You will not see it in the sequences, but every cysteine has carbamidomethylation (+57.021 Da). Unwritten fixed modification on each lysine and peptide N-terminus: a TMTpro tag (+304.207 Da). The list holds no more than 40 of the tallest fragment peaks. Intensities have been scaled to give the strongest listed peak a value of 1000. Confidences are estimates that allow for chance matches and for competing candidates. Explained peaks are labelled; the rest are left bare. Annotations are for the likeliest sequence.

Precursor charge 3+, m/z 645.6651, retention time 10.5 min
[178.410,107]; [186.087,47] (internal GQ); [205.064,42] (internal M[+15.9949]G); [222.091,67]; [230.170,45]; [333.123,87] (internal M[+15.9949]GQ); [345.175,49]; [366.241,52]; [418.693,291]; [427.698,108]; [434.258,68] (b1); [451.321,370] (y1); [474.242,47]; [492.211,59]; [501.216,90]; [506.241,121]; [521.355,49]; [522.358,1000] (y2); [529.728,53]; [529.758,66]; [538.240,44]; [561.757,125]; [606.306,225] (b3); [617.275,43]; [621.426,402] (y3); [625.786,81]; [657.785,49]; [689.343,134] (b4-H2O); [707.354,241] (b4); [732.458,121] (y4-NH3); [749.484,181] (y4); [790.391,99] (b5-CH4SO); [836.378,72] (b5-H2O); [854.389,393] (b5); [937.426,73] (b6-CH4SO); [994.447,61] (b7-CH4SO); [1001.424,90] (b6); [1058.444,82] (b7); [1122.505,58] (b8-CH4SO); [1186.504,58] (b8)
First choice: EGDTM[+15.9949]M[+15.9949]GQQVAK [confident, 99%]
Mods: oxidation on M5 and oxidation on M6
Theoretical neutral mass: 1933.9734 Da
Matched intensity: 72%
Cleavages seen: 10 of 11
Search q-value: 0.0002
Source protein: Prostaglandin reductase 1 (PTGR1, Q14914)
Position in protein: 59-70
Measured neutral mass: 1933.973 Da

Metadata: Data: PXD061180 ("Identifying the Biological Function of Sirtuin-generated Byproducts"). The sample comes from Homo sapiens. Recorded for this sample: strain: HCT116; material: cell lysate; extract: soluble fraction after 48-58 °C heat gradient; multiplexed treatments: water control, O-acetyl-ADP-ribose, ADP-ribose, nicotinamide, NAD, AMP (1 mM each). Enzyme: trypsin. Instrument: Orbitrap Fusion Lumos; fragmentation: HCD.